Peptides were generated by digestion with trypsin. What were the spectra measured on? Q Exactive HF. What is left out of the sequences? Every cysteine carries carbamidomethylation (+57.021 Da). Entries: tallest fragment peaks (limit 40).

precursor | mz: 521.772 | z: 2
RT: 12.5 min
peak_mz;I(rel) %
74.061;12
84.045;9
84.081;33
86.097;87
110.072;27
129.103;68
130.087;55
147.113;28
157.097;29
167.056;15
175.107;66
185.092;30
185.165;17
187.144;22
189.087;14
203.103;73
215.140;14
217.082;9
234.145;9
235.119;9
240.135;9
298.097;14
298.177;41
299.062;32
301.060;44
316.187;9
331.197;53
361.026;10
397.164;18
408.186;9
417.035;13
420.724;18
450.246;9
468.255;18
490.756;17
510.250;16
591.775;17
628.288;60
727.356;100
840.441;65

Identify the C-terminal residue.
Lysine, i.e. K.

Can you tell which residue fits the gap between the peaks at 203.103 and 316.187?
A residue mass of 113.084, that of leucine or isoleucine (L/I), matches the observed gap of 113.084.

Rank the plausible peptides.
TTIVCHPSK
Certainty: 0.99
Not ruled out: -

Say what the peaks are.
m/z 74.061: a1+
m/z 84.081: imm(K-NH3)
m/z 86.097: imm(L/I)
m/z 110.072: imm(H)
m/z 129.103: y1-H2O+
m/z 130.087: y1-NH3+
m/z 147.113: y1+
m/z 175.107: a2+
m/z 185.092: b2-H2O+
m/z 187.144: internal-TI-CO
m/z 203.103: b2+
m/z 215.140: internal-TI
m/z 234.145: y2+
m/z 235.119: internal-HP
m/z 298.097: internal-CH
m/z 298.177: b3-H2O+
m/z 316.187: b3+
m/z 331.197: y3+
m/z 397.164: internal-VCH
m/z 420.724: y7++
m/z 450.246: y4-H2O+
m/z 468.255: y4+
m/z 510.250: internal-IVCH
m/z 628.288: y5+
m/z 727.356: y6+
m/z 840.441: y7+

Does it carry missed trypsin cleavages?
None.